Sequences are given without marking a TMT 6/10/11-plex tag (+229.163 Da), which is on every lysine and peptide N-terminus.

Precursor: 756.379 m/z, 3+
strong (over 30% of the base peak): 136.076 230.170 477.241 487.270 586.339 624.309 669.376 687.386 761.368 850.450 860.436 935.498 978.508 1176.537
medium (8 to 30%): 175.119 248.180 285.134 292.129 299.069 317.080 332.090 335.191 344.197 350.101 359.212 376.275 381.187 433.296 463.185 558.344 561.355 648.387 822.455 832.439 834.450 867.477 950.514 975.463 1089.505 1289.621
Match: EQVTYQISNDVHFTNSR (0.99)
PTMs: only the fixed ones
Formula: C95[13C]4H152N27[15N]O33
Theoretical neutral mass: 2266.1181 Da
Bond coverage: 14 of 16
From protein: Dynein heavy chain, cytoplasmic (Dhc64C, P37276)
Organism: Drosophila melanogaster
Residues whose order the peaks leave open: T14-S16
Annotation:
Imm-Y 136.08
y1 175.12
intact tag 230.17
int HF 285.13
int YQ 292.13
b1 359.21
y6 2+ 381.19
y4 477.24
b2 487.27
a3 558.34
b3 586.34
y5 624.31
b4-H2O 669.38
b4 687.39
y6 761.37
a5 822.46
b5-H2O 832.44
b5 850.45
y7 860.44
a6 950.51
y8 975.46
b6 978.51
y9 1089.51
y10 1176.54
y11 1289.62

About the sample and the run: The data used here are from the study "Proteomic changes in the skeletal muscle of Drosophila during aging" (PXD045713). The sample was sourced from Drosophila melanogaster. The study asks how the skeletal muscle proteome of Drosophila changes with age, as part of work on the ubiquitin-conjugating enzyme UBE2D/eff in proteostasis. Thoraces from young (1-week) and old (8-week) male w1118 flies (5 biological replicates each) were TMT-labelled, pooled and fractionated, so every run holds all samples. Thoraces (50 per sample) homogenised in 8 M urea, LysC/trypsin digestion, TMT 10-plex labelling, pooled, basic pH reverse-phase fractionation, acidic pH C18 nanoLC-MS/MS on Orbitrap Fusion, data-dependent HCD. Experimental condition: run type: fraction series; strain: w1118; material: thorax (skeletal muscle), male; mixed conditions: age 1 week and 8 weeks; fraction: 10. The protease here was trypsin. Peptides were fragmented with HCD and the spectra were recorded on Orbitrap Fusion.